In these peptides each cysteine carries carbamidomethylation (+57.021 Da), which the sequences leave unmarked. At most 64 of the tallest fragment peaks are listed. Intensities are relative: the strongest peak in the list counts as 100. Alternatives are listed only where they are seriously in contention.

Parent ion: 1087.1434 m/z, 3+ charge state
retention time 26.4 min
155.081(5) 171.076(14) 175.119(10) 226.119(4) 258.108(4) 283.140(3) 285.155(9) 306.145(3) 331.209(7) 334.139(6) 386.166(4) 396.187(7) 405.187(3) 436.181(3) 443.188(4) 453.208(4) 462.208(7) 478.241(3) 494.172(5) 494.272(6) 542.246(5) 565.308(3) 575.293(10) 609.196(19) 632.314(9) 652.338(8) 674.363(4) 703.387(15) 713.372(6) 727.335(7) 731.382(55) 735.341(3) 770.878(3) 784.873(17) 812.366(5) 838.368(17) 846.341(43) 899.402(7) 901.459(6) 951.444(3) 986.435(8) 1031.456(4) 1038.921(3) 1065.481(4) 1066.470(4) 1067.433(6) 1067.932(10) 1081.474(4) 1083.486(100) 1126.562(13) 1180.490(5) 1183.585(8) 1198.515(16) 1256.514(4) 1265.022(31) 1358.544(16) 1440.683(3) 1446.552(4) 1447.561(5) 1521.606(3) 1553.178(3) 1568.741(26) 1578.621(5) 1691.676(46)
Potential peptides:
* GPP(+15.99)GHLGVP(+15.99)GPQGP(+15.99)SGQP(+15.99)GYCDPSSCSAYGVR (0.70)
* another sequence or form (0.30)
Precursor neutral mass: 3258.408 Da
Annotated peaks: 155.081 (b2); 171.076 (internal P(+15.99)G); 175.119 (y1); 226.119 (internal PQ); 258.108 (internal GP(+15.99)S); 283.140 (internal GPQ); 331.209 (y3); 334.139 (internal P(+15.99)GY); 386.166 (internal QGP(+15.99)S); 396.187 (internal P(+15.99)GPQ); 405.187 (internal PP(+15.99)GH); 453.208 (internal P(+15.99)GPQG); 462.208 (b5); 478.241 (internal P(+15.99)GHLG); 494.172 (internal P(+15.99)GYC); 494.272 (y4); 542.246 (y10²⁺); 565.308 (y5); 575.293 (b6); 609.196 (internal P(+15.99)GYCD); 632.314 (b7); 652.338 (y6); 703.387 (a8); 713.372 (b8-H2O); 731.382 (b8); 784.873 (b17²⁺); 812.366 (y7); 846.341 (y15²⁺); 899.402 (y8); 901.459 (b10); 951.444 (b20²⁺); 986.435 (y9); 1031.456 (b21²⁺); 1038.921 (y19²⁺); 1065.481 (y10-H2O); 1066.470 (y10-NH3); 1067.433 (y20²⁺); 1067.932 (y20²⁺ isotope); 1081.474 (parent-NH3³⁺); 1083.486 (y10); 1126.562 (b12); 1183.585 (b13); 1198.515 (y11); 1256.514 (y24-NH3²⁺); 1265.022 (y24²⁺); 1358.544 (y12); 1440.683 (b16); 1521.606 (y13); 1553.178 (y30²⁺); 1568.741 (b17); 1578.621 (y14); 1691.676 (y15)

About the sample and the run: The peptides come from proteins digested with trypsin. Ion dissociation was performed by HCD.